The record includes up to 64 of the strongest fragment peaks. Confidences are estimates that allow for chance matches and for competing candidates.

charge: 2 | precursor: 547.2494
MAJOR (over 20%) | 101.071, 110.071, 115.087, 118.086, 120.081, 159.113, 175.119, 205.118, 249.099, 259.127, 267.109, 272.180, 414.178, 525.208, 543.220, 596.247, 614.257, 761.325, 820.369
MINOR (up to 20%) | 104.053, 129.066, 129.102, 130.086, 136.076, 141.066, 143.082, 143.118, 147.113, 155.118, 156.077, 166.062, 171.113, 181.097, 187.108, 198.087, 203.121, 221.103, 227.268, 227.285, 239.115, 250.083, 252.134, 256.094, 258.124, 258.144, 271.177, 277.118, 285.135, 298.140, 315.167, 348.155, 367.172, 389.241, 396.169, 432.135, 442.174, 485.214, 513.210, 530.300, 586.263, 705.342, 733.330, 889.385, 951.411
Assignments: y1 +V 118.086, y2 +S 205.118, b2 +EH 267.109, b3 +F 414.178, b4 +E 543.220, b5 +A 614.257, b6 +F 761.325, b7 +Q 889.385, y2-H2O 187.108, y3-H2O 315.167, b2-H2O 249.099, b3-H2O 396.169, b4-H2O 525.208, b5-H2O 596.247, a2 239.115, a5 586.263, a6 733.330, int. FE 277.118, int. HF 285.135, int. FEA 348.155, int. HFEA 485.214, imm. Q 101.071, imm. H 110.071, imm. F 120.081
First choice: EHFEAFQSV 0.90
Mods: none; Molecular formula: C50H68N12O16; Calculated mass: 1092.4876 Da; Error: -3.1 ppm; Cleavages seen: 7 of 8; Precursor neutral mass: 1092.484 Da; Specificity: one end was not made by the enzyme

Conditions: The enzyme used for digestion was trypsin. Method used for fragmentation: HCD.